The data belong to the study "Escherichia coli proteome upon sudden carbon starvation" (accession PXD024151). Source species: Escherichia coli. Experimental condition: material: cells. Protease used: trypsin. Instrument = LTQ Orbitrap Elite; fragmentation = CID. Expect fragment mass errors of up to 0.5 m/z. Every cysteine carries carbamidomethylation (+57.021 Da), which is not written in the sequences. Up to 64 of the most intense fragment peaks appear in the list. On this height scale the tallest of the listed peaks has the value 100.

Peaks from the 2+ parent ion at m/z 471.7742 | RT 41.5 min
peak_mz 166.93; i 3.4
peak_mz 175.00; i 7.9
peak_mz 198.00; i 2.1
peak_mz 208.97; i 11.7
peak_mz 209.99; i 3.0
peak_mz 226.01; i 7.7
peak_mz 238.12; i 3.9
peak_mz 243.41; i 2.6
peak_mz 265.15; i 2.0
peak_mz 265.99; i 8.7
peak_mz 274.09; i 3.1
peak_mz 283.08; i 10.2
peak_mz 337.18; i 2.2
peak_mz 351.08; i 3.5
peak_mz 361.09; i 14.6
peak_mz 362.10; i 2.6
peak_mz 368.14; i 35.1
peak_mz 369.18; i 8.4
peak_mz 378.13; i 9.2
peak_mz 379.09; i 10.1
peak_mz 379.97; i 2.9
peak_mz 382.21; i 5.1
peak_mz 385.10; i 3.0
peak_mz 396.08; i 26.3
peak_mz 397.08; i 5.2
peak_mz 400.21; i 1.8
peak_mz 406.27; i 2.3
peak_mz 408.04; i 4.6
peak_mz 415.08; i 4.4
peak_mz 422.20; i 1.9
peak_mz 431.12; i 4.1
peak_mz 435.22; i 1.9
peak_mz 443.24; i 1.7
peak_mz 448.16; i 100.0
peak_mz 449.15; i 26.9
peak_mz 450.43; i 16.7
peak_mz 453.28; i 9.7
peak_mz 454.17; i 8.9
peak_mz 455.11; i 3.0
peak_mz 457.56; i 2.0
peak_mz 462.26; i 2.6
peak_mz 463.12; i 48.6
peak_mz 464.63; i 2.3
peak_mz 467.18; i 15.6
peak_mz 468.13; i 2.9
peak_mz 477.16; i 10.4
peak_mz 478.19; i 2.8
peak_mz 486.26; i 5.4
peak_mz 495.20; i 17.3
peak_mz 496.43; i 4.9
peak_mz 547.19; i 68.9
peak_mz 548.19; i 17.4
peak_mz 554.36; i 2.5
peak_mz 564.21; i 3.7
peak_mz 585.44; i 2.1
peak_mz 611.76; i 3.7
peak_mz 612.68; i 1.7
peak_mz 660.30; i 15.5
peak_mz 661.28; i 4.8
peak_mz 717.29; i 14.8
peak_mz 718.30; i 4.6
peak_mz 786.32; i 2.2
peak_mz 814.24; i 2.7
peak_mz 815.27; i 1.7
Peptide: KN[Ammonia-loss]GLVSSVR - low, 45% or other - low, 55%
Precursor neutral mass: 941.534 Da
Peak assignments: 448.16 [y_4], 547.19 [y_5], 463.12 [parent-H2O++], 368.14 [a_4], 449.15 [y_4 13C], 396.08 [b_4], 548.19 [y_5 13C], 495.20 [b_5], 467.18 [a_5], 660.30 [y_6], 717.29 [y_7], 361.09 [y_3], 208.97 [b_2-NH3], 477.16 [b_5-H2O], 283.08 [b_3], 379.09 [b_4-NH3], 378.13 [b_4-H2O], 265.99 [b_3-NH3], 175.00 [y_1], 226.01 [b_2], 397.08 [b_4 13C], 661.28 [y_6 13C], 718.30 [y_7 13C], 431.12 [y_4-NH3], 564.21 [b_6-H2O], 274.09 [y_2], 379.97 [b_4-NH3 13C], 362.10 [y_3 13C], 198.00 [a_2]